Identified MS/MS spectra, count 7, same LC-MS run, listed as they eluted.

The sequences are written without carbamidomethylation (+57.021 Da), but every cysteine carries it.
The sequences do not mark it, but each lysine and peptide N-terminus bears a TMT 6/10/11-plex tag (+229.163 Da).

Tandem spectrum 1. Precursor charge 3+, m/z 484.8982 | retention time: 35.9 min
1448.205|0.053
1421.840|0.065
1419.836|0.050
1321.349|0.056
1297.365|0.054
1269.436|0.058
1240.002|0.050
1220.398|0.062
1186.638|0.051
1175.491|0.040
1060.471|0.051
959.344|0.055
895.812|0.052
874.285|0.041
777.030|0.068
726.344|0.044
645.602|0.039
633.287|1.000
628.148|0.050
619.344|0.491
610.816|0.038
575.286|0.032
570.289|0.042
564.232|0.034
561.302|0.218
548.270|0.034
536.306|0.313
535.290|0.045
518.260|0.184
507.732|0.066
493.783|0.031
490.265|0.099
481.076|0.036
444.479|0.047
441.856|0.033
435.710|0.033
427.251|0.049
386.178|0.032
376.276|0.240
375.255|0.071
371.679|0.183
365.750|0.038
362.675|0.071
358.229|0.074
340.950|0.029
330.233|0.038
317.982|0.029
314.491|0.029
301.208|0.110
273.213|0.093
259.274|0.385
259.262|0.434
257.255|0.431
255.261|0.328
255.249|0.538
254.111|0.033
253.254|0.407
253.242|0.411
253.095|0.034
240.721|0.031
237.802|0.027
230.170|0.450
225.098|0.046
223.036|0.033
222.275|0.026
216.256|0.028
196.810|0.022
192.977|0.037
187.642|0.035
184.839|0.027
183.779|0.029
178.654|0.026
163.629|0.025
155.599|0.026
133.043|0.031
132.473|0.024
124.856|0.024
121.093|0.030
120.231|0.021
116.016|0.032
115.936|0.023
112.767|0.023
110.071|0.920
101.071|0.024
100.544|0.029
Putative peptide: AGCDHM[Oxidation]CK (confidence 99%)
Calculated mass: 1451.6725 Da | Bonds covered: 6 of 7 | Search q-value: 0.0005 | Protein's organism: Mytilus galloprovincialis | Precursor neutral mass: 1451.673 Da
Annotated peaks: {"imm. H": 110.071, "imm. C(cam)": 133.043, "intact tag": 230.170, "a1": 273.213, "b1": 301.208, "a2": 330.233, "b2": 358.229, "y1": 376.276, "a3": 490.265, "b3": 518.260, "y2": 536.306, "y3-CH4SO": 619.344, "b4": 633.287}

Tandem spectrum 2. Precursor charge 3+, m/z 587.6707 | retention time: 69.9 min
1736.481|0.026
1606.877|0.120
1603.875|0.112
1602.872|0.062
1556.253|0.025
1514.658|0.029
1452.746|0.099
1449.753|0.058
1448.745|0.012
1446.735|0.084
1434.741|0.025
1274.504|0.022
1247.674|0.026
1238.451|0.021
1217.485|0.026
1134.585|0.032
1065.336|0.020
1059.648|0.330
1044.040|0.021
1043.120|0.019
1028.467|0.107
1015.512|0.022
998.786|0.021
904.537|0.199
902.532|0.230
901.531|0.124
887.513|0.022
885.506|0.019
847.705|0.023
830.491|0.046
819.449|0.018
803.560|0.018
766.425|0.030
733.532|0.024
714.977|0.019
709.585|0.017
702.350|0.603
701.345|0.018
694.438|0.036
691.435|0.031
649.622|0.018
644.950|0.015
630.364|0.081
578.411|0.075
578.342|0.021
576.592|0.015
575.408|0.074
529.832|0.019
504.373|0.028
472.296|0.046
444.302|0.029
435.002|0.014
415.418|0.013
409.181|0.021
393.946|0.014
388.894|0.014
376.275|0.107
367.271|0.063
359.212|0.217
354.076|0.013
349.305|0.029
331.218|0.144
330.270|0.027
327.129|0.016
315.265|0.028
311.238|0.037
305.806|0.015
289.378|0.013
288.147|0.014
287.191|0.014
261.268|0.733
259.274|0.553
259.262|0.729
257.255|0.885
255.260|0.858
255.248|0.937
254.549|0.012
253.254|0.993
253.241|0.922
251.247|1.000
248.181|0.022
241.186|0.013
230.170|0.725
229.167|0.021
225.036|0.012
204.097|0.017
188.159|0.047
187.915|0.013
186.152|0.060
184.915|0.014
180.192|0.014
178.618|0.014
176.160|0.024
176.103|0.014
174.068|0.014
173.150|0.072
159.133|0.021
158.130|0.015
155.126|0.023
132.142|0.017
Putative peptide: EIDDPNDKK (confidence 90%)
Calculated mass: 1759.9925 Da | Bonds covered: 5 of 8 | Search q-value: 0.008 | Protein's organism: Mytilus galloprovincialis | Precursor neutral mass: 1759.990 Da
Annotated peaks: {"intact tag": 230.170, "a1": 331.218, "b1": 359.212, "y2²⁺": 367.271, "y1": 376.275, "a2": 444.302, "b2": 472.296, "b4": 702.350, "y2": 733.532, "b7": 1028.467, "y5": 1059.648}

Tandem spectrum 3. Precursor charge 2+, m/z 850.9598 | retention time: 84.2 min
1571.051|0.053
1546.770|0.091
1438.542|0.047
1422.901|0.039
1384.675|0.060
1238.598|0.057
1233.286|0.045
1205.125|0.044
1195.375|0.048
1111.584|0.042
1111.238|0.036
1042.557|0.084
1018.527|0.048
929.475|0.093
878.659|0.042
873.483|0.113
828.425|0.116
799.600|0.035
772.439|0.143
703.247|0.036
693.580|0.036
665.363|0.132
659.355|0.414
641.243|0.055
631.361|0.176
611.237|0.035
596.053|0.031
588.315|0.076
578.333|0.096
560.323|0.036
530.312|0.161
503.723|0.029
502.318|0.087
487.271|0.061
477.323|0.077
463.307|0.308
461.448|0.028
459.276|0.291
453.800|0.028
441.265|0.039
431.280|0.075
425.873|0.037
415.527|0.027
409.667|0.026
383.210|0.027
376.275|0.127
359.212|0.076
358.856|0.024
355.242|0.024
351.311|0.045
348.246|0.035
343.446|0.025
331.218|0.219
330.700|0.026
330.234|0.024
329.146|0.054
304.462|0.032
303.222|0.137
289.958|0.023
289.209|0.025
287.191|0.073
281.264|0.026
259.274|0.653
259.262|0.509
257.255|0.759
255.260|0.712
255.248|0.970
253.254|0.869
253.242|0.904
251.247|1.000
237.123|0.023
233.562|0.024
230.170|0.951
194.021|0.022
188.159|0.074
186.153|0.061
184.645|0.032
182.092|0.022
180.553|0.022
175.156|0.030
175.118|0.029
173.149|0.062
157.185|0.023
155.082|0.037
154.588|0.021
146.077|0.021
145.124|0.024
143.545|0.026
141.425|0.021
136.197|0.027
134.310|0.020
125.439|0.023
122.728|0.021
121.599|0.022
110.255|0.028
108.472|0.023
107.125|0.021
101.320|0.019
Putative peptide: TQAEITYSDSK (confidence 99%)
Calculated mass: 1699.9034 Da | Bonds covered: 10 of 10 | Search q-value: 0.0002 | Precursor neutral mass: 1699.905 Da
Annotated peaks: {"intact tag": 230.170, "a1": 303.222, "int QAE": 329.146, "b1": 331.218, "y1": 376.275, "a2": 431.280, "b2-H2O": 441.265, "b2": 459.276, "y2": 463.307, "a3": 502.318, "b3": 530.312, "y3-H2O": 560.323, "y3": 578.333, "a4": 631.361, "b4": 659.355, "y4": 665.363, "b5": 772.439, "y5": 828.425, "b6": 873.483, "y6": 929.475, "b7-H2O": 1018.527, "y7": 1042.557, "b9": 1238.598}

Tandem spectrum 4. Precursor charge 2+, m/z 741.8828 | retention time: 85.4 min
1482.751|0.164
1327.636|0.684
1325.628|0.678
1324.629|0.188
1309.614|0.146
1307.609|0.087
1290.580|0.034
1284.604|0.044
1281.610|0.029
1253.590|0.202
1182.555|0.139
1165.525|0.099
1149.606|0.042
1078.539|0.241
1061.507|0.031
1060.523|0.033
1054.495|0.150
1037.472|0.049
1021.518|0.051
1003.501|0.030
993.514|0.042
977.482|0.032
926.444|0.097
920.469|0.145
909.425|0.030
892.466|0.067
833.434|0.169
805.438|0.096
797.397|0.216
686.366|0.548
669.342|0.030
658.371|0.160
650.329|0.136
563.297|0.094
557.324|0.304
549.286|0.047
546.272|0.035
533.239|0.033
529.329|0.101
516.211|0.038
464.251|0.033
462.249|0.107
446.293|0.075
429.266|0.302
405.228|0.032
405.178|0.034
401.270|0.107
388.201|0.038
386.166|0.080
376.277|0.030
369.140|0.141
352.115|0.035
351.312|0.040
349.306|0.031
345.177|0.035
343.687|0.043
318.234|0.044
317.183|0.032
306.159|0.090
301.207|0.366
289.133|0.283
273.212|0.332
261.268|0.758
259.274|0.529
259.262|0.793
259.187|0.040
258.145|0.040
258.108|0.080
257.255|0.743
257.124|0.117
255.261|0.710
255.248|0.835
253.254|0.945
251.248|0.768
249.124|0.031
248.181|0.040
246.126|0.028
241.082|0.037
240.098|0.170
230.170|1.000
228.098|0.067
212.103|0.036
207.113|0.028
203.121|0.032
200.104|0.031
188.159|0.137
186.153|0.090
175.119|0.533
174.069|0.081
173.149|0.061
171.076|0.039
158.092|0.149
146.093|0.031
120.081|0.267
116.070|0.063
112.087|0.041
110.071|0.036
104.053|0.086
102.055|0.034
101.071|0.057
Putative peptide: AQQEFSTGVMR (confidence 99%)
Calculated mass: 1481.7500 Da | Bonds covered: 10 of 10 | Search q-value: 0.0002 | Protein's organism: Mytilus galloprovincialis | Precursor neutral mass: 1481.751 Da
Annotated peaks: {"imm. Q": 101.071, "imm. E": 102.055, "imm. M": 104.053, "imm. R-NH3": 112.087, "imm. F": 120.081, "y1-NH3": 158.092, "y1": 175.119, "intact tag": 230.170, "int TGV": 258.145, "a1": 273.212, "y2-NH3": 289.133, "b1": 301.207, "y2": 306.159, "int STGV": 345.177, "int QQE": 386.166, "y3-NH3": 388.201, "a2": 401.270, "int QEF": 405.178, "y3": 405.228, "b2": 429.266, "y4": 462.249, "a3": 529.329, "int QQEF": 533.239, "y5-NH3": 546.272, "b3": 557.324, "y5": 563.297, "y6": 650.329, "a4": 658.371, "b4-NH3": 669.342, "b4": 686.366, "y7": 797.397, "a5": 805.438, "b5": 833.434, "a6": 892.466, "b6": 920.469, "y8": 926.444, "a7": 993.514, "b7-H2O": 1003.501, "b7": 1021.518, "y9-NH3": 1037.472, "y9": 1054.495, "b8-H2O": 1060.523, "b8-NH3": 1061.507, "b8": 1078.539, "y10-NH3": 1165.525, "y10": 1182.555, "precursor": 1482.751}

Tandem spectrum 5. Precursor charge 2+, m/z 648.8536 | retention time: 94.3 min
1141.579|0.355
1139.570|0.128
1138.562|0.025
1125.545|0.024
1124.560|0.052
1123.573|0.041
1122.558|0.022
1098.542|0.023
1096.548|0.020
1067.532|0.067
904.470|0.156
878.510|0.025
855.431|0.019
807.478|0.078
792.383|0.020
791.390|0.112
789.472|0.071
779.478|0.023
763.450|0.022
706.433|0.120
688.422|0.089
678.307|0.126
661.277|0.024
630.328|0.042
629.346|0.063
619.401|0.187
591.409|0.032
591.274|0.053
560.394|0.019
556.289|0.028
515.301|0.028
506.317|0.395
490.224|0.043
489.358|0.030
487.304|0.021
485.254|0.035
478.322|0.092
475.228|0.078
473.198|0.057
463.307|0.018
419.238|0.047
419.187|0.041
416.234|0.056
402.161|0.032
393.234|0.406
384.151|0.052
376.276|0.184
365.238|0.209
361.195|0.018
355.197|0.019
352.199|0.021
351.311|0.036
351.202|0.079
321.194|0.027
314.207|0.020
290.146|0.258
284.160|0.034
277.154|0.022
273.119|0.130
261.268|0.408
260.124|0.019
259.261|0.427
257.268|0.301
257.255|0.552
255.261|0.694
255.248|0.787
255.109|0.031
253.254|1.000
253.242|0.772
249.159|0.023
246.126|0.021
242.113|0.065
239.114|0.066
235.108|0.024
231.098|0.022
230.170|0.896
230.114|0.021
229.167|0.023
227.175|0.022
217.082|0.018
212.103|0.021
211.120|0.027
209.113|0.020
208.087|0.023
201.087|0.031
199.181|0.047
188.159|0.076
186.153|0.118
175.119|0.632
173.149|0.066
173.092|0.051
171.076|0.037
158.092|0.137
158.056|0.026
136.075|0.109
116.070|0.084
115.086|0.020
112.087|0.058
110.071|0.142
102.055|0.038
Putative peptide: YLISTAEDR (confidence 99%)
Calculated mass: 1295.6924 Da | Bonds covered: 8 of 8 | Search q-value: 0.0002 | Protein's organism: Mytilus galloprovincialis | Precursor neutral mass: 1295.693 Da
Annotated peaks: {"imm. E": 102.055, "imm. R-NH3": 112.087, "imm. Y": 136.075, "y1-NH3": 158.092, "y1": 175.119, "intact tag": 230.170, "int STA-H2O": 242.113, "int STA": 260.124, "y2-NH3": 273.119, "y2": 290.146, "int LIS": 314.207, "a1": 365.238, "b1": 393.234, "y3-NH3": 402.161, "y3": 419.187, "y4-NH3": 473.198, "a2": 478.322, "y4": 490.224, "b2": 506.317, "y5": 591.274, "a3": 591.409, "b3": 619.401, "y6-NH3": 661.277, "y6": 678.307, "b4-H2O": 688.422, "b4": 706.433, "b5-H2O": 789.472, "y7": 791.390, "b5": 807.478, "b6": 878.510, "y8": 904.470}

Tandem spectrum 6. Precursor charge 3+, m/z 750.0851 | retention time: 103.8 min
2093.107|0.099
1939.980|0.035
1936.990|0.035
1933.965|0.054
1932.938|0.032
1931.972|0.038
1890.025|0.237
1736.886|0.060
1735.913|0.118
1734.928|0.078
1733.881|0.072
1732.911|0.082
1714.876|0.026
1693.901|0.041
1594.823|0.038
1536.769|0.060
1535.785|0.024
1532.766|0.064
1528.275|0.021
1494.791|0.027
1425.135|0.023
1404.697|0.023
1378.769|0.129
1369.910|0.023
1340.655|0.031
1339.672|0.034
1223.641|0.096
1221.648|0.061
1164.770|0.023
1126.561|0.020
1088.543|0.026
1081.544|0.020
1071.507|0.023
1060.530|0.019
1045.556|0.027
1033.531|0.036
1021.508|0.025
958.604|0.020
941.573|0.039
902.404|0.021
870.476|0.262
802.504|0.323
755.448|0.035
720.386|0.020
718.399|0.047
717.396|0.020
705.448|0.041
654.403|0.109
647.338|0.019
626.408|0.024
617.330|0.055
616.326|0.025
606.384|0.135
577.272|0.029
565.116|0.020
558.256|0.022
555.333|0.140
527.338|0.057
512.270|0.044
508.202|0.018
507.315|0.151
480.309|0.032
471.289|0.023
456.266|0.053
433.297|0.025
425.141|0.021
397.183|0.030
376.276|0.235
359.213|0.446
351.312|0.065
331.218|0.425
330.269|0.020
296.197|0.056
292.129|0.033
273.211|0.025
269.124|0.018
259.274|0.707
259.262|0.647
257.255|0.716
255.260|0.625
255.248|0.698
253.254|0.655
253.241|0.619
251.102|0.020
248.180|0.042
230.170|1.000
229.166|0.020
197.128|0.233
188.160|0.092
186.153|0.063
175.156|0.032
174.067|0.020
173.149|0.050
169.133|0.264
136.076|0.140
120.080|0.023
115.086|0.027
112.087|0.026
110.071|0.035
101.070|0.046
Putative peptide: EPVVTDYQERPVVMK (confidence 99%)
Calculated mass: 2247.2339 Da | Bonds covered: 13 of 14 | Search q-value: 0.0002 | Protein's organism: Mytilus galloprovincialis | Precursor neutral mass: 2247.233 Da
Annotated peaks: {"imm. Q": 101.070, "imm. R-NH3": 112.087, "imm. Y": 136.076, "intact tag": 230.170, "int PVV": 296.197, "a1": 331.218, "b1": 359.213, "y1": 376.276, "b2": 456.266, "y6-NH3²⁺": 471.289, "y2": 507.315, "int TDYQ": 508.202, "int PVVTD": 512.270, "a3": 527.338, "b3": 555.333, "int YQER": 577.272, "y3": 606.384, "a4": 626.408, "b4": 654.403, "y4": 705.448, "b5": 755.448, "y5": 802.504, "b6": 870.476, "y6-NH3": 941.573, "y6": 958.604, "b7": 1033.531, "y9": 1378.769, "y12": 1693.901, "y14": 1890.025}

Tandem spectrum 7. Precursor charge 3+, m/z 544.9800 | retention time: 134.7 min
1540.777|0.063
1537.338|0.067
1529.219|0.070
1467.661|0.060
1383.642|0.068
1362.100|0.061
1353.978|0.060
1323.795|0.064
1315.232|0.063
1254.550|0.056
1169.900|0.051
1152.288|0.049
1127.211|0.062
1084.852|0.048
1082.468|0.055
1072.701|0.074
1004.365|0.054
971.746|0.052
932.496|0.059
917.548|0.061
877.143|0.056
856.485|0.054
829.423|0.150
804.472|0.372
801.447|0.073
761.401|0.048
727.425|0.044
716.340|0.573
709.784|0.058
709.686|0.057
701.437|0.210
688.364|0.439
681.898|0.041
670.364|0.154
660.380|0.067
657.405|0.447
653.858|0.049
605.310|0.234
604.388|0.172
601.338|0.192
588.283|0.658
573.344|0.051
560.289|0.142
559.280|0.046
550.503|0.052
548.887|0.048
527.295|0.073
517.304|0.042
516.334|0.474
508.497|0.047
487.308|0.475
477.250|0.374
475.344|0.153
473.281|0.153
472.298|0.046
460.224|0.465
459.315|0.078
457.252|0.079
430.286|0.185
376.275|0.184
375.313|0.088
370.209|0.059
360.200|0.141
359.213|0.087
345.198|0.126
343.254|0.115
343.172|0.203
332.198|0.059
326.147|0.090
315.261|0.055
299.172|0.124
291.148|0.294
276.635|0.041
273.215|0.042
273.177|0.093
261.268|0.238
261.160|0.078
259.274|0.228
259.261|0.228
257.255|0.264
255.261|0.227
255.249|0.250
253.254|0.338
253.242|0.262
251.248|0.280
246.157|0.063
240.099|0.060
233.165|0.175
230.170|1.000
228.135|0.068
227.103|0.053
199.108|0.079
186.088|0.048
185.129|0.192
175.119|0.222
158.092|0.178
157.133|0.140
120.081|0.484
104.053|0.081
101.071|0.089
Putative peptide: ELESIMPEVK (confidence 90%)
Calculated mass: 1631.9210 Da | Bonds covered: 9 of 9 | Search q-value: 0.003 | Protein's organism: Mytilus galloprovincialis | Precursor neutral mass: 1631.918 Da
Annotated peaks: {"imm. M": 104.053, "intact tag": 230.170, "b1": 359.213, "y1": 376.275, "b2": 472.298, "y6²⁺": 473.281, "y2": 475.344, "a3": 573.344, "b3": 601.338, "y3": 604.388, "a4": 660.380, "b4-H2O": 670.364, "b4": 688.364, "y4": 701.437, "b5": 801.447, "b6": 932.496}

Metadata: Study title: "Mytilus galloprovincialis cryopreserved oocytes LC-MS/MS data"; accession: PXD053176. The sample analysed here came from Mytilus galloprovincialis. Conditions of this sample: material: oocytes; multiplexed conditions: seawater control, DMSO 1.5 M, ethylene glycol 1.5 M, each cryoprotectant with flash freezing or monitored slow freezing; fraction: 3. Digestion protease: trypsin. Spectra were acquired on LTQ Orbitrap Elite.